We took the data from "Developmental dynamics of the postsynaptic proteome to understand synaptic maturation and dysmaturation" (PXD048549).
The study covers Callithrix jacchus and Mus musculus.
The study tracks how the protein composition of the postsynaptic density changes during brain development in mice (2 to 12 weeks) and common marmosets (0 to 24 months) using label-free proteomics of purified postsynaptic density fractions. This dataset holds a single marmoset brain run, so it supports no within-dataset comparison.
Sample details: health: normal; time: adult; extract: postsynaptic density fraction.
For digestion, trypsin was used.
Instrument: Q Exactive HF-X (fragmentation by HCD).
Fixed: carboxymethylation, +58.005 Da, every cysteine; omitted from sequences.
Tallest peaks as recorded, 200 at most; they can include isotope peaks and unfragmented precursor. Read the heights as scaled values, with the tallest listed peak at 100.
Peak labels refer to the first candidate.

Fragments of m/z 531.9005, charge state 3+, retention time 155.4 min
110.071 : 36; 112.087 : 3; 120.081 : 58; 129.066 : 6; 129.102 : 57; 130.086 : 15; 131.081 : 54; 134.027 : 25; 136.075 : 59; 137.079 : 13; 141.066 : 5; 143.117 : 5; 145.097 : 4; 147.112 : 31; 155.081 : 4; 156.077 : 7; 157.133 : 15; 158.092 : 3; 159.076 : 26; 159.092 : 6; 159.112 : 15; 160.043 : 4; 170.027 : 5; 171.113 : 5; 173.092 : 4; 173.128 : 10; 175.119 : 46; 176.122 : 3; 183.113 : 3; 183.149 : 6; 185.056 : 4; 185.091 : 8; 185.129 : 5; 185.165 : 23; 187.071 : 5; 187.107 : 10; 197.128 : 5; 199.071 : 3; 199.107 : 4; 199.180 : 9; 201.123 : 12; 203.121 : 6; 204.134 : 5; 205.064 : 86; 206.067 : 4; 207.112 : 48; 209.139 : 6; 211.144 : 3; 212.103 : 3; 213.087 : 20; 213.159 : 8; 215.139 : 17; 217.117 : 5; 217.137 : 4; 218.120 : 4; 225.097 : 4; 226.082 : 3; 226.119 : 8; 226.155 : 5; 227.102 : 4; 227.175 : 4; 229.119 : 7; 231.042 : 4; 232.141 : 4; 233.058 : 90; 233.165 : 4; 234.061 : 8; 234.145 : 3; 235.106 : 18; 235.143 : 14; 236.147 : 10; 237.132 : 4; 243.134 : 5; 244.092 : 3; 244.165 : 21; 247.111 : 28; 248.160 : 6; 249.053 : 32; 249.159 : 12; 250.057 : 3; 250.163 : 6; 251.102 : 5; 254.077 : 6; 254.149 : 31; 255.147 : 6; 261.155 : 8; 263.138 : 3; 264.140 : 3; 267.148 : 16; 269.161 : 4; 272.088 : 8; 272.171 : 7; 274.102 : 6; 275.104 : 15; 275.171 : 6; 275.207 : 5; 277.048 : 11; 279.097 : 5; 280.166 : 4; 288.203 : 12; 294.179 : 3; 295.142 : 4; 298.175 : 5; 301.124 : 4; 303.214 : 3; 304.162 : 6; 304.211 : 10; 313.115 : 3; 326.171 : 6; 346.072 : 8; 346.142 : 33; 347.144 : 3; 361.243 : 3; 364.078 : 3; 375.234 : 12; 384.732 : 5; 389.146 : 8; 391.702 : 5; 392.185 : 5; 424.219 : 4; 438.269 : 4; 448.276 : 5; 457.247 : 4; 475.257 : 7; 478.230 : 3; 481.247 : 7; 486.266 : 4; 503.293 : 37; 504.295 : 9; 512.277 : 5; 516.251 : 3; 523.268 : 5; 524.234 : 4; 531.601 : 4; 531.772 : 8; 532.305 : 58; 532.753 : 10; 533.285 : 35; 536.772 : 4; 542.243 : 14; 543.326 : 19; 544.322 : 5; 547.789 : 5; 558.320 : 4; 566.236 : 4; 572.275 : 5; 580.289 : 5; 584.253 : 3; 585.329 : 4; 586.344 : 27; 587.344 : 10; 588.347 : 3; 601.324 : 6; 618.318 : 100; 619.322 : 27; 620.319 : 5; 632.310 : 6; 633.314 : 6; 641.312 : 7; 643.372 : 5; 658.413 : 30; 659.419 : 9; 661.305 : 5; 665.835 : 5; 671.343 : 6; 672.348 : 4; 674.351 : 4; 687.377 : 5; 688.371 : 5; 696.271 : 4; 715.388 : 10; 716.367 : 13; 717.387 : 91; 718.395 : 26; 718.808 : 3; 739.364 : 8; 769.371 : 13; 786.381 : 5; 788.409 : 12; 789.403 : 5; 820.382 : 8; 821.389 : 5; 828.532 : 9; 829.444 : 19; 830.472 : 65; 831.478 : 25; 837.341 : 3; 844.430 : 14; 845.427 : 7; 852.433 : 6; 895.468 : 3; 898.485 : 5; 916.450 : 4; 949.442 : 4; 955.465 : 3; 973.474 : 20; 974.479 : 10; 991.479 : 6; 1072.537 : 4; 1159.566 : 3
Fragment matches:
m/z 175.119: y1
m/z 303.214: y2
m/z 586.344: y4
m/z 715.388: y5
m/z 844.430: y6
m/z 973.474: y7
m/z 1072.537: y8
m/z 536.772: y8(2+)
m/z 1159.566: y9
m/z 580.289: y9(2+)
m/z 159.076: b2
m/z 274.102: b3
m/z 158.092: y1-17
m/z 955.465: y7-18
m/z 478.230: y7-18(2+)
m/z 141.066: b2-18
m/z 131.081: a2
m/z 112.087: Imm-R-17
m/z 159.092: Imm-W
m/z 176.122: y1+i
m/z 587.344: y4+i
m/z 588.347: y4+2i
m/z 845.427: y6+i
m/z 974.479: y7+i
Interpretation: SADCSVEEEPWKR
Assignment confidence: 90%
PTMs: only the fixed ones | Calculated monoisotopic mass: 1592.6777 Da | Precursor error: +1.2 ppm | Measured neutral mass: 1592.680 Da